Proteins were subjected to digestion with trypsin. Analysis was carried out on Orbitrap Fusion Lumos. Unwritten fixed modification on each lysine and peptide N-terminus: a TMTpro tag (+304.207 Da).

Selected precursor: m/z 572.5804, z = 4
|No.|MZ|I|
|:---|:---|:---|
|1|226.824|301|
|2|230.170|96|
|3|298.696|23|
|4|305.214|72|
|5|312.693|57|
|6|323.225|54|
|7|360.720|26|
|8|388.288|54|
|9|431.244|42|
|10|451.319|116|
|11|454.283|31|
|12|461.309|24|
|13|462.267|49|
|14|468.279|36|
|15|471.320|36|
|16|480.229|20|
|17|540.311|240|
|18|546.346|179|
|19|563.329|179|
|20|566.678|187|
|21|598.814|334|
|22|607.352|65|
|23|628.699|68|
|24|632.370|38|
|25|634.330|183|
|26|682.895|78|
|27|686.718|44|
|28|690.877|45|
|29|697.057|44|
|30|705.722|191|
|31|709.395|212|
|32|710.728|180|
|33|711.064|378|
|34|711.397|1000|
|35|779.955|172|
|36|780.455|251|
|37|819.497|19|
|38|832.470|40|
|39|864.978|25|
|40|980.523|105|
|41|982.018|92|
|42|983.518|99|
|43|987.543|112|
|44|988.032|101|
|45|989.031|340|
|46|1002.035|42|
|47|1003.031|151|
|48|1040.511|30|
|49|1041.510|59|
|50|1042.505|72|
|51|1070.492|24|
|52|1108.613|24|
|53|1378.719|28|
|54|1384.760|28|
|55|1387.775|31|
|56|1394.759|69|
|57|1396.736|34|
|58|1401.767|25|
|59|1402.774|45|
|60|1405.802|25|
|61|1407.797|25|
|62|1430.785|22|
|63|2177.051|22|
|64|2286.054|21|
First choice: YRLGETGDAIAKQTR (confidence 0.99)
Modified residues: only the fixed ones
Intensity explained: 19%
Bond coverage: 8 of 14
Annotated peaks:
whole tag	305.214
b2++	312.693
b3-NH3++	360.720
y5++	454.283
b5++	462.267
b1	468.279
y7++	546.346
b8++	598.814
y14+++	607.352
b12+++	628.699
y9++	632.370
b9++	634.330
y10++	682.895
b10++	690.877
y4-NH3	819.497
y13++	832.470